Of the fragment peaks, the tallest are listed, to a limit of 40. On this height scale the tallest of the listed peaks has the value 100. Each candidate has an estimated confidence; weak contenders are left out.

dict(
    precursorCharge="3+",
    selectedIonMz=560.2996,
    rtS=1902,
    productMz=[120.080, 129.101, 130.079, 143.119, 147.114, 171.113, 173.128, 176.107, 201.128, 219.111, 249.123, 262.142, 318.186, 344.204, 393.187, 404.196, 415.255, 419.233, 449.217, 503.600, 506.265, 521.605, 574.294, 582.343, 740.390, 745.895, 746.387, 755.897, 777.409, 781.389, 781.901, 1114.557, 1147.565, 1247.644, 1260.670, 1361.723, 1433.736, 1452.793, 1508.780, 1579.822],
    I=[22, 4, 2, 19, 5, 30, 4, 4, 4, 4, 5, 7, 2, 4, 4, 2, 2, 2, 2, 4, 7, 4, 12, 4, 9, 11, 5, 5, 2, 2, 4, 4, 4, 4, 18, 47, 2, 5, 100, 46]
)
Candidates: {"VAFTIEQIRDLMDK": 0.99}
Mods: none
Molecular formula: C74H123N19O23S
Calculated monoisotopic mass: 1677.8760 Da
Precursor mass error: +0.6 ppm
Share of listed intensity explained: 84%
Bond coverage: 10 of 13
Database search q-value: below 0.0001
Measured neutral mass: 1677.877 Da
Peaks accounted for:
1508.780 y(12)
1361.723 y(11)
1579.822 y(13)
171.113 b(2)
120.080 immonium F
143.119 a(2)
1260.670 y(10)
574.294 y(9) 2+
745.895 y(12)-H2O 2+
506.265 y(4)
262.142 y(2)
249.123 int(FT)
147.114 y(1)
746.387 y(12)-NH3 2+
393.187 y(3)
1147.565 y(9)
503.600 y(12) 3+
781.901 y(13)-NH3 2+
318.186 b(3)
419.233 b(4)
777.409 y(6)

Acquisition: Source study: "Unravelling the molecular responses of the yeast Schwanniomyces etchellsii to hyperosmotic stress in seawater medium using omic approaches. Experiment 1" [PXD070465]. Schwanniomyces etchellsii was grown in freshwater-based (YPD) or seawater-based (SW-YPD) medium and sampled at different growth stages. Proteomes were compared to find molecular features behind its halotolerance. Conditions of this sample: organism: Schwanniomyces etchellsii; strain: CECT 11406; material: yeast cells. The proteins underwent trypsin digestion. Instrument: TripleTOF 6600+.